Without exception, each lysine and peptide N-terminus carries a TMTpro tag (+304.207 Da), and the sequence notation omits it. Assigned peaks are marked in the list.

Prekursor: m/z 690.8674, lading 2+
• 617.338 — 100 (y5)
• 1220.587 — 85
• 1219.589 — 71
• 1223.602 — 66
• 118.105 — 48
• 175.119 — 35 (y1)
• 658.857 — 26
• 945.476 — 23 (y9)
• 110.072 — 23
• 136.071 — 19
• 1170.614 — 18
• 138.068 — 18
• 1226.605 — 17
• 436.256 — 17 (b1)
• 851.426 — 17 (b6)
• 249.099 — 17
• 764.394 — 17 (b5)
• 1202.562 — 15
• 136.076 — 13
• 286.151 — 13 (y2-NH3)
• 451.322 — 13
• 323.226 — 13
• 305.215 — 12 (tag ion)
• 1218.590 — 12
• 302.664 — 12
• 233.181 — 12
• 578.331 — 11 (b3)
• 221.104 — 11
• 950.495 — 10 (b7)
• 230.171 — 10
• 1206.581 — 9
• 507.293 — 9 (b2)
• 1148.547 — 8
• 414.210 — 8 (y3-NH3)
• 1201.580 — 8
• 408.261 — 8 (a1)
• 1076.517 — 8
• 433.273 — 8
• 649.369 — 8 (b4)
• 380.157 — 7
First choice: MAAADSVQQR
Assignment confidence: 0.99
Mods: only the fixed ones
Formula: C50[13C]7H98N16[15N]2O19S
Calculated mass: 1379.7152 Da
Mass error: +3.7 ppm
Share of listed intensity explained: 34%
Bond coverage: 8 of 9
From protein: Serine/arginine repetitive matrix protein 1 (Srrm1, Q52KI8)
Precursor neutral mass: 1379.720 Da
Order not shown by the fragments: none

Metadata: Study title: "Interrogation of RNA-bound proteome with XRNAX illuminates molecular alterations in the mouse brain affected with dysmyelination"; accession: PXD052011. The sample comes from Mus musculus. Conditions of this sample: material: whole brain. Proteolysis: trypsin. Which instrument and fragmentation? Q Exactive HF-X and HCD.